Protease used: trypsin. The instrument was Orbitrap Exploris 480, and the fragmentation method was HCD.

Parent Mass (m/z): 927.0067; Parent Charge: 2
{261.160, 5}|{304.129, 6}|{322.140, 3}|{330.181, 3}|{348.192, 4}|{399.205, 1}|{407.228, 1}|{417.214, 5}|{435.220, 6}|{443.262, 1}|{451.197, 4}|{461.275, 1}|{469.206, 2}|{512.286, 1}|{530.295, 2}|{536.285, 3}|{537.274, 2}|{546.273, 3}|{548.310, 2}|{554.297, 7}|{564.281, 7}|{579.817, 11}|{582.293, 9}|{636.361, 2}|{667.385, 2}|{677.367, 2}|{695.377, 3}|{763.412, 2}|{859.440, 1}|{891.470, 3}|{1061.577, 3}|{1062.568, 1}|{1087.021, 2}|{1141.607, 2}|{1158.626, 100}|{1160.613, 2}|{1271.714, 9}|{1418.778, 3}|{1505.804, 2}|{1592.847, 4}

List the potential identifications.
IFSSFIPGLQQAEFLR, highly likely, 90%

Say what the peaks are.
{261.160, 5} b2|{304.129, 6} internal FSS-H2O|{322.140, 3} internal FSS|{330.181, 3} b3-H2O|{348.192, 4} b3|{399.205, 1} unassigned|{407.228, 1} a4|{417.214, 5} b4-H2O|{435.220, 6} b4|{443.262, 1} unassigned|{451.197, 4} unassigned|{461.275, 1} unassigned|{469.206, 2} internal FSSF|{512.286, 1} unassigned|{530.295, 2} unassigned|{536.285, 3} unassigned|{537.274, 2} unassigned|{546.273, 3} unassigned|{548.310, 2} unassigned|{554.297, 7} a5|{564.281, 7} b5-H2O|{579.817, 11} y10++|{582.293, 9} b5|{636.361, 2} y11++|{667.385, 2} a6|{677.367, 2} b6-H2O|{695.377, 3} b6|{763.412, 2} y6|{859.440, 1} unassigned|{891.470, 3} y7|{1061.577, 3} y9|{1062.568, 1} unassigned|{1087.021, 2} unassigned|{1141.607, 2} y10-NH3|{1158.626, 100} y10|{1160.613, 2} unassigned|{1271.714, 9} y11|{1418.778, 3} y12|{1505.804, 2} y13|{1592.847, 4} y14